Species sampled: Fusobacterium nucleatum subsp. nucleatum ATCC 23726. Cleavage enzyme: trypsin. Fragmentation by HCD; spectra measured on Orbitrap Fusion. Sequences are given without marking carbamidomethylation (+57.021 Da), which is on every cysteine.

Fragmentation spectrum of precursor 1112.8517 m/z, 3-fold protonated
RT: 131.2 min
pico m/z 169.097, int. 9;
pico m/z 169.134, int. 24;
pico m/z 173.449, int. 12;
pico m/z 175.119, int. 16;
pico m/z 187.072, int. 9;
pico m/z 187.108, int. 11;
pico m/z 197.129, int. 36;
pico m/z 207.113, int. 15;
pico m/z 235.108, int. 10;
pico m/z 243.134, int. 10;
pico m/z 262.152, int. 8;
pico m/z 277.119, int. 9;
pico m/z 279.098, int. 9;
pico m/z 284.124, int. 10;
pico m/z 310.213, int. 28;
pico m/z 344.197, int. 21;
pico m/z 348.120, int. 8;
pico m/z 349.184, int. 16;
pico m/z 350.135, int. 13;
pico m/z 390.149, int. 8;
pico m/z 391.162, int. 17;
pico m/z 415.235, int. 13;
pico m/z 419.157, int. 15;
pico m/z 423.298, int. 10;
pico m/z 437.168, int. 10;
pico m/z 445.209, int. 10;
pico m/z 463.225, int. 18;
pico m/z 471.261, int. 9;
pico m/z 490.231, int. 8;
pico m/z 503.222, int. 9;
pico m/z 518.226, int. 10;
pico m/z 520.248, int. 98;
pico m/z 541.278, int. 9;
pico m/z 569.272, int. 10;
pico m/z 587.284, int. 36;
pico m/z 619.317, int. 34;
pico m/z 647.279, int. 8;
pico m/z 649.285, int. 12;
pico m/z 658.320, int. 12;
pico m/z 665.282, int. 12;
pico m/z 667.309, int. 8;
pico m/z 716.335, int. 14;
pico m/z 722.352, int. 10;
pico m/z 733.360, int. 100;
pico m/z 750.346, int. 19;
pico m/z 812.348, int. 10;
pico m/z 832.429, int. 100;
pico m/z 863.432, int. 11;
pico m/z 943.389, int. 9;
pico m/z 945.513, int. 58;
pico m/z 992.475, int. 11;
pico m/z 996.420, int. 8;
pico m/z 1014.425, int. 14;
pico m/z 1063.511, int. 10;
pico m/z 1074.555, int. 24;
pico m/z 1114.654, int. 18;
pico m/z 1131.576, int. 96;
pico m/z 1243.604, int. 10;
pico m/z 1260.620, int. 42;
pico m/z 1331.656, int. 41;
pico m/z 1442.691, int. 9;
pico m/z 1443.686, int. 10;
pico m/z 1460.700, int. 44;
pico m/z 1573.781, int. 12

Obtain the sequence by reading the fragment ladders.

The precursor is at m/z 1112.8517, its charge is 3+, and its neutral mass is 3335.533 Da.

y series, read from the C-terminus, beginning at water plus a proton (19.018):
y1 175.119: +156.101 = R
y2 262.152: +87.033 = S
y3 349.184: +87.032 = S
y4 463.225: +114.041 = N
y5 520.248: +57.023 = G
y6 619.317: +99.069 = V
y7 733.360: +114.043 = N
y8 832.429: +99.069 = V
y9 945.513: +113.084 = L/I
y10 1074.555: +129.042 = E
y11 1131.576: +57.021 = G
y12 1260.620: +129.044 = E
y13 1331.656: +71.036 = A
y14 1460.700: +129.044 = E
y15 1573.781: +113.081 = L/I
End of the y ladder to MH+: 1762.76 = a gap of unknown composition

b ions in order from the N-terminus, measured from a proton (1.007):
b2 235.108: +234.101 = a gap, perhaps A + Y, or F + S, or H + P
b3 350.135: +115.027 = D
b4 437.168: +87.033 = S
b6 665.282: +228.114 = a gap, perhaps D + L/I, or E + V
b7 812.348: +147.066 = F
b8 943.389: +131.041 = M
b9 1014.425: +71.036 = A

Joining the ladders at b 1014.425 and y 1573.781: 749.34 = a gap of unknown composition

Together the steps give [234.101 Da]DS[228.114 Da]FMA[749.34 Da]LEAEGELVNVGNSSR, with each open stretch written as its mass. I and L are not distinguished.

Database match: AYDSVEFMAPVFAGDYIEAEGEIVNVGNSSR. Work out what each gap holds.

234.101: AY, 234.100 by calculation
228.114: VE, 228.111 by calculation
749.34: PVFAGDY, 749.338 by calculation
Calculated mass 3335.529 Da; observed 3335.533 Da.

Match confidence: confident
Identified fragments: 169.097 is internal AP; 169.134 is internal PV-28; 175.119 is y1; 187.072 is internal EG; 187.108 is internal SV; 197.129 is internal PV; 207.113 is a2; 235.108 is b2; 243.134 is internal IE; 262.152 is y2; 277.119 is internal EF; 279.098 is internal YD; 344.197 is internal PVF; 349.184 is y3; 350.135 is b3; 391.162 is internal FAGD; 415.235 is internal APVF; 419.157 is b4-18; 437.168 is b4; 463.225 is y4; 503.222 is y5-17; 518.226 is b5-18; 520.248 is y5; 587.284 is internal PVFAGD; 619.317 is y6; 665.282 is b6; 716.335 is y7-17; 733.360 is y7; 812.348 is b7; 832.429 is y8; 943.389 is b8; 945.513 is y9; 996.420 is b9-18; 1014.425 is b9; 1074.555 is y10; 1131.576 is y11; 1243.604 is y12-17; 1260.620 is y12; 1331.656 is y13; 1442.691 is y14-18; 1443.686 is y14-17; 1460.700 is y14; 1573.781 is y15